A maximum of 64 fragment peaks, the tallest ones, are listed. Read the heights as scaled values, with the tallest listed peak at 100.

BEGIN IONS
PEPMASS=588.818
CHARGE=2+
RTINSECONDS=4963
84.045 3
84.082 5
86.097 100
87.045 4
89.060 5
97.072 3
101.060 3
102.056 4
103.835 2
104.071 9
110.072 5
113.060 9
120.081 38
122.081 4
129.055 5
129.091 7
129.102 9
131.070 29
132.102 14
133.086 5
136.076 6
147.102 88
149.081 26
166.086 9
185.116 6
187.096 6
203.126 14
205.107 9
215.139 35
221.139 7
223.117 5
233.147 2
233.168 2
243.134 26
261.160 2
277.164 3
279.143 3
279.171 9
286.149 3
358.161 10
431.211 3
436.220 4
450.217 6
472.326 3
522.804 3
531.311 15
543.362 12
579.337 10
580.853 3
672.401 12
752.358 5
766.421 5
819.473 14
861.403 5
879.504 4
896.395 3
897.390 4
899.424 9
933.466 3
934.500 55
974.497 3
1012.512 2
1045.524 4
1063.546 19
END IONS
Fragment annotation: [(84.045, "immonium E-H2O"), (86.097, "immonium L/I"), (102.056, "immonium E"), (120.081, "immonium F"), (132.102, "y1"), (215.139, "a2"), (243.134, "b2"), (358.161, "b3"), (431.211, "b7++"), (472.326, "y4"), (543.362, "y5"), (672.401, "y6"), (819.473, "y7"), (861.403, "b7"), (934.500, "y8"), (974.497, "b8"), (1045.524, "b9"), (1063.546, "y9")]
Top candidate: IEDFEARIAL
Assignment confidence: firm, 99%
Next best: none found
Mods: none; Molecular formula: C53H85N13O17; Intensity explained: 49%; Cleavages seen: 9 of 9; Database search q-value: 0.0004; Observed mass: 1175.621 Da; Residues the ladder does not order: none

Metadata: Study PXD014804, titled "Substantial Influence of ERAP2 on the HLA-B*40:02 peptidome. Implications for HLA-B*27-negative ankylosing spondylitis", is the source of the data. The sample was taken from Homo sapiens. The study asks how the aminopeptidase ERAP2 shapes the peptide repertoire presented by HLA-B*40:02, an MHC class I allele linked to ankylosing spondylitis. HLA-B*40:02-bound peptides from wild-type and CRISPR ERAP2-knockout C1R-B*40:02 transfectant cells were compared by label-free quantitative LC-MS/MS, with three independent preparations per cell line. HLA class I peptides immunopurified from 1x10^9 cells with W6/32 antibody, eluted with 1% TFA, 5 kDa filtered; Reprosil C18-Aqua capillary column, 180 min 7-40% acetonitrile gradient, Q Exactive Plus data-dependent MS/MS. Experimental condition: strain: HMy2.C1R transfected with HLA-B*40:02; material: B lymphoblastoid cells; extract: HLA class I-bound peptides (W6/32 immunoaffinity, acid elution). Which protease was used? None; the peptides were measured undigested. Tandem mass spectra were obtained by HCD.